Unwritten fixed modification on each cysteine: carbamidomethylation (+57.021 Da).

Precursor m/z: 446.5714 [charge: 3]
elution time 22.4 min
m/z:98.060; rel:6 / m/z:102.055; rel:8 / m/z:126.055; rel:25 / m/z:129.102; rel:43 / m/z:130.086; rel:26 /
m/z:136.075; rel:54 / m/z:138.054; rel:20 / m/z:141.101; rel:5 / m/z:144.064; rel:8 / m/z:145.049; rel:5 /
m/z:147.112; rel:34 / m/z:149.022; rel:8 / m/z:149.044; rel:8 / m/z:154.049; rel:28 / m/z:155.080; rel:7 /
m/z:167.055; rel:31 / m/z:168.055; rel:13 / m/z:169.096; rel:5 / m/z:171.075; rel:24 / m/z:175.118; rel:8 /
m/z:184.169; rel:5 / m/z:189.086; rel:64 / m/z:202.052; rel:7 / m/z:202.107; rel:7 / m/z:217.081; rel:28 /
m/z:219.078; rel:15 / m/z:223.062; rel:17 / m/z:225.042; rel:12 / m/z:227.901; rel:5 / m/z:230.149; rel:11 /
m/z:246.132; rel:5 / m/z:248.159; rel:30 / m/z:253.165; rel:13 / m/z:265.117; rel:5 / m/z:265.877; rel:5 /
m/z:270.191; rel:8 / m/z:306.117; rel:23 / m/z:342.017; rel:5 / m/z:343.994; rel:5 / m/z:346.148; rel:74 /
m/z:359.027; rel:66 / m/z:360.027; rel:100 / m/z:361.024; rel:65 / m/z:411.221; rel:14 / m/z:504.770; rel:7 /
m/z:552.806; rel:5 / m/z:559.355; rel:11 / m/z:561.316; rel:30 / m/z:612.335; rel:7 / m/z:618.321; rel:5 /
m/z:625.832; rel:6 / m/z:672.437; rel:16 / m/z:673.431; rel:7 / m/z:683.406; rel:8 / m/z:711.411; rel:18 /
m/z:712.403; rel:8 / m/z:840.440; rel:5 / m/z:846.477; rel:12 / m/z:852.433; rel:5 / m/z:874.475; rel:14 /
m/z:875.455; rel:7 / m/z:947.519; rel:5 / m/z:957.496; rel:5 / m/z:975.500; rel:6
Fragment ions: 102.06 E immonium | 129.10 y1-H2O | 130.09 y1-NH3 | 136.08 Y immonium | 147.11 y1 | 189.09 a2 | 217.08 b2 | 230.15 y2-H2O | 248.16 y2 | 411.22 y3 | 504.77 y9²⁺ | 552.81 y10-NH3²⁺ | 561.32 y10²⁺ | 625.83 y11²⁺
Putative IDs:
* SELRPTGSVYTK | 99%
Mods: none
Chemical formula: C58H96N16O20
Precursor mass error: -4.7 ppm
Protein: RNA 2',3'-cyclic phosphodiesterase (NITMOv2_2524, A0A0K2GEC6)
Organism: Nitrospira moscoviensis
Observed mass: 1336.692 Da

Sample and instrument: Source species: Nitrospira moscoviensis. The sample: run type: fraction series; strain: M-1; genome: NZ_CP011801.1; material: cells; medium: NOB mineral salts medium with nitrite; setting: membrane bioreactor, steady state; extract: soluble protein fraction, high pH reversed-phase fractionated; fraction: high pH fraction 8. Digestion of the proteins employed trypsin. Measured on Q Exactive.